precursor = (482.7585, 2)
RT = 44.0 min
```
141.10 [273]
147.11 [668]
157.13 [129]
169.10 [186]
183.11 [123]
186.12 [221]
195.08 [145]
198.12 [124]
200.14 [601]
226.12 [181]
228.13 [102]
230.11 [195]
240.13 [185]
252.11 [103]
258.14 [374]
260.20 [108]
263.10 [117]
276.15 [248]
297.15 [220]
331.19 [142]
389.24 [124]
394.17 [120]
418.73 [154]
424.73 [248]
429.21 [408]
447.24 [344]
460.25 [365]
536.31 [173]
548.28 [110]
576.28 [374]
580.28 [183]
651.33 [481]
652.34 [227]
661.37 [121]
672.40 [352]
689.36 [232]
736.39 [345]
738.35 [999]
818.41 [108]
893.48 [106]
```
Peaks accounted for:
y(1)+	147.11
b(2)-H2O+	183.11
y(2)-H2O+	258.14
y(2)+	276.15
b(3)-H2O+	297.15
y(3)+	389.24
b(4)+	429.21
y(4)+	536.31
a(5)+	548.28
b(5)+	576.28
a(6)+	661.37
b(6)+	689.36
b(7)+	818.41
Top candidate: LSNNFLEK
Estimated confidence: 0.80
Competing matches: GGNISFLEK (confidence 0.15)

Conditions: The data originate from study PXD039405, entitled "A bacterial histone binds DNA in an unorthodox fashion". Sample details: organism: Bdellovibrio bacteriovorus; material: cells; extract: whole cell extract; method: Q Exactive, HCD, 120 min gradient. The proteins had been digested by trypsin. Fragment ions were generated by HCD.